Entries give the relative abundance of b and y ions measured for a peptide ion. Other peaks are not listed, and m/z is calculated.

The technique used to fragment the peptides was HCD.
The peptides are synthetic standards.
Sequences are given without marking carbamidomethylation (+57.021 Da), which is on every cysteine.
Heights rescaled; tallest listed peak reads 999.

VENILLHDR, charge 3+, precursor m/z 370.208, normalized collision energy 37
(175.1190 999) y1
(214.1060 220) y3++
(229.1183 130) b2
(270.6481 80) y4++
(290.1459 280) y2
(327.1901 30) y5++
(343.1612 80) b3
(427.2048 619) y3
(540.2889 819) y4
(653.3729 679) y5
(766.4570 100) y6
(880.4999 20) y7

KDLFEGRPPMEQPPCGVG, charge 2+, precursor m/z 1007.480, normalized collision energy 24
(244.1292 50) b2
(357.2133 30) b3
(489.2126 70) y5
(504.2816 20) b4
(586.2654 999) y6
(633.3243 70) b5
(714.3239 60) y7
(714.8506 50) b12++
(763.3770 110) b13++
(811.9034 40) b14++
(843.3665 30) y8
(846.4468 310) b7
(885.9188 20) y16++
(891.9188 130) b15++
(920.4294 120) b16++
(943.4322 50) y17++
(969.9637 470) b17++
(1168.5126 180) y11
(1171.5929 20) b10
(1300.6354 80) b11
(1381.6351 50) y13
(1428.6940 280) b12

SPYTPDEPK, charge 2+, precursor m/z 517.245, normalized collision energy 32
(147.1128 260) y1
(185.0921 480) b2
(244.1656 639) y2
(293.1476 50) y5++
(348.1554 140) b3
(373.2082 110) y3
(449.2031 160) b4
(473.7295 390) y8++
(488.2351 90) y4
(585.2878 999) y5
(686.3356 619) y6
(849.3989 669) y7
(946.4517 50) y8

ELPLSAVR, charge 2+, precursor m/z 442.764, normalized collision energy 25
(243.1339 70) b2
(274.1874 10) y2
(321.7003 999) y6++
(345.2245 30) y3
(378.2423 10) y7++
(432.2565 210) y4
(545.3406 80) y5
(642.3933 460) y6

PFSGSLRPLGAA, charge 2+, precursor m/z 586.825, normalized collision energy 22
(161.0921 20) y2
(218.1135 20) y3
(245.1284 460) b2
(332.1605 140) b3
(389.1819 40) b4
(428.2504 140) y5
(476.2140 20) b5
(478.2716 90) b9++
(506.7823 60) b10++
(538.2984 50) y11++
(542.3009 300) b11++
(584.3515 90) y6
(589.2980 30) b6
(697.4355 70) y7
(745.3992 120) b7
(784.4676 60) y8
(841.4890 160) y9
(928.5211 999) y10
(955.5359 20) b9
(1012.5574 20) b10
(1075.5895 190) y11